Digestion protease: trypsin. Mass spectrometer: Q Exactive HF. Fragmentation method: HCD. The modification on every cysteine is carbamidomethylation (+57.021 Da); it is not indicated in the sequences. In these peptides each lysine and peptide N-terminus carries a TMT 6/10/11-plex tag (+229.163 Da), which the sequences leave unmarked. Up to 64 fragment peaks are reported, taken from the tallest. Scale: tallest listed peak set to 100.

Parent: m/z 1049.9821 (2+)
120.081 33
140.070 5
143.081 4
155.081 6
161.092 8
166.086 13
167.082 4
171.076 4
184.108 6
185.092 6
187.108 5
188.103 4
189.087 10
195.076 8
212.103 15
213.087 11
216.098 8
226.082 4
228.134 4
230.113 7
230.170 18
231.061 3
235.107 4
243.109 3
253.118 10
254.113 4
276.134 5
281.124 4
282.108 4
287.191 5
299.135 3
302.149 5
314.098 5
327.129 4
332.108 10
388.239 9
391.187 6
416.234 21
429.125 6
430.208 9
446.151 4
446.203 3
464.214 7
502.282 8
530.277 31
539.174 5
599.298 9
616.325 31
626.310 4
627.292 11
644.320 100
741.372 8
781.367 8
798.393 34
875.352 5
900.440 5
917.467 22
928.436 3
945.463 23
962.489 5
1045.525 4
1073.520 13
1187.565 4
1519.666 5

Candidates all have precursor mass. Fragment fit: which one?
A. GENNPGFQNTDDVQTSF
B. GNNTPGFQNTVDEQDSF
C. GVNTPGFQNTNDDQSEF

Best fit: A
Ion matches (b and y): 11 for A, 6 for B and 2 for C.

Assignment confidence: 99%
Fragment matches: y1 +F = 166.09; y2 +S = 253.12; b1 +G = 287.19; b2 +E = 416.23; b3 +N = 530.28; b4 +N = 644.32; b5 +P = 741.37; b6 +G = 798.39; b7 +F = 945.46; b8 +Q = 1073.52; b9 +N = 1187.57; y2-H2O = 235.11; y4-H2O = 464.21; b4-H2O = 626.31; b4-NH3 = 627.29; b6-NH3 = 781.37; b7-NH3 = 928.44; a2 = 388.24; a3 = 502.28; a4 = 616.33; a7 = 917.47; a8 = 1045.53; int(PG) = 155.08; int(TS-CO) = 161.09; int(TS-H2O) = 171.08; int(NP-CO) = 184.11; int(NT-CO) = 188.10; int(TS) = 189.09; int(NP) = 212.10; int(NT) = 216.10; int(VQ) = 228.13; int(QT) = 230.11; int(DD) = 231.06; int(QN) = 243.11; int(FQ) = 276.13; int(PGF) = 302.15; int(TDD-H2O) = 314.10; int(TDD) = 332.11; int(PGFQ) = 430.21; int(NTDD) = 446.15; imm(F) = 120.08; intact tag = 230.17